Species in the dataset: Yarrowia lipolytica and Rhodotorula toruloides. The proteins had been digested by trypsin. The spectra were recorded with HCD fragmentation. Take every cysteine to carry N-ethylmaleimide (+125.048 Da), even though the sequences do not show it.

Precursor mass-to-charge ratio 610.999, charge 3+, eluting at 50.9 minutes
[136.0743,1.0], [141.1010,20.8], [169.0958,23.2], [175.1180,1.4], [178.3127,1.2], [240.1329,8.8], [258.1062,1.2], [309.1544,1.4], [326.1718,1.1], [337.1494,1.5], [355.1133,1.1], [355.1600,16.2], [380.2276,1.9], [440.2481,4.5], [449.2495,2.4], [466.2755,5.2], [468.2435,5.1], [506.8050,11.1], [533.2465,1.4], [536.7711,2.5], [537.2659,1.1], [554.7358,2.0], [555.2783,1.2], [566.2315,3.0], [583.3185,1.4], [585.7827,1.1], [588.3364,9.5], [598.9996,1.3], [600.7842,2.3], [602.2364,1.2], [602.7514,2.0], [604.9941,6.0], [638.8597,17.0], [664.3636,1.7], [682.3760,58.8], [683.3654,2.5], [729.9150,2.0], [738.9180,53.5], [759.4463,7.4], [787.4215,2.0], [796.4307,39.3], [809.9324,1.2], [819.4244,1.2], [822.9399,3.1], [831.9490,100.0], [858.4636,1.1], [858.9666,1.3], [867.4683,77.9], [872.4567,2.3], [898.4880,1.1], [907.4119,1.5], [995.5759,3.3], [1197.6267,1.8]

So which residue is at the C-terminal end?
That is arginine (R).

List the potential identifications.
1) PAADLSTYPRPPVPPPR (0.99)

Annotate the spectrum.
136.0743 [imm(Y)] | 141.1010 [a2] | 169.0958 [b2] | 175.1180 [y1] | 240.1329 [b3] | 258.1062 [AAD internal] | 337.1494 [b4-H2O] | 355.1600 [b4] | 380.2276 [y7++] | 440.2481 [a5] | 449.2495 [y4-NH3] | 466.2755 [y4] | 468.2435 [b5] | 506.8050 [y9++] | 536.7711 [b10++] | 537.2659 [b6-H2O] | 555.2783 [b6] | 588.3364 [y10++] | 604.9941 [precursor-H2O+++] | 638.8597 [y11++] | 682.3760 [y12++] | 683.3654 [b13++] | 729.9150 [y13-H2O++] | 738.9180 [y13++] | 759.4463 [y7] | 787.4215 [y14-H2O++] | 796.4307 [y14++] | 822.9399 [y15-H2O++] | 831.9490 [y15++] | 858.4636 [y16-H2O++] | 858.9666 [y16-H2O++ 13C] | 867.4683 [y16++] | 995.5759 [y9-NH3]

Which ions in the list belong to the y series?
y1, y4, y7, y9, y10, y11, y12, y13, y14, y15 and y16.

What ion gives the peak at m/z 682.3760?
m/z: 682.3760 | Ion: y12++ | Description: the last 12 residues (STYPRPPVPPPR), charge 2+